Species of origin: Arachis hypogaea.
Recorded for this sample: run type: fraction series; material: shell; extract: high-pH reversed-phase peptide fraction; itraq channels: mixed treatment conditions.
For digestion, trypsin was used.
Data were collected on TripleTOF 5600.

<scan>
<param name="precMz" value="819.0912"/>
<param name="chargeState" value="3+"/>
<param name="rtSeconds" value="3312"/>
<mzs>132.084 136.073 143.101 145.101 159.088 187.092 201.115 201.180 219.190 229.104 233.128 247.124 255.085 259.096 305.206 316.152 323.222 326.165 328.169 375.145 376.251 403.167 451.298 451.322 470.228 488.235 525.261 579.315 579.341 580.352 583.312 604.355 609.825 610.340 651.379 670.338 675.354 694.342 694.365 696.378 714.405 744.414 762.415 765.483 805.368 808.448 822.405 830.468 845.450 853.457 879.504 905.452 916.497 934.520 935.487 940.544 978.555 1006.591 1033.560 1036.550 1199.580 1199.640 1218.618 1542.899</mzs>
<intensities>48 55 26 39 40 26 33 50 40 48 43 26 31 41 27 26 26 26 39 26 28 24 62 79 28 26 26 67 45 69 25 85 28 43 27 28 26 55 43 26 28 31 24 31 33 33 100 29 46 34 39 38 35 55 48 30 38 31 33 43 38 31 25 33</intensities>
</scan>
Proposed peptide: ATSDLLLVQSDLYTLQDGFVTR
Est. probability: 0.90
Modifications: none; Elemental formula: C109H175N27O37; Precursor mass error: -5.1 ppm; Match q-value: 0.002
Matched peaks: 136.073 [immonium Y]; 375.145 [b(4)]; 470.228 [b(5)-H2O]; 488.235 [b(5)]; 579.315 [y(5)]; 583.312 [b(6)-H2O]; 694.342 [y(6)]; 696.378 [b(7)-H2O]; 714.405 [b(7)]; 805.368 [y(7)-NH3]; 822.405 [y(7)]; 935.487 [y(8)]; 1036.550 [y(9)]; 1199.580 [y(10)]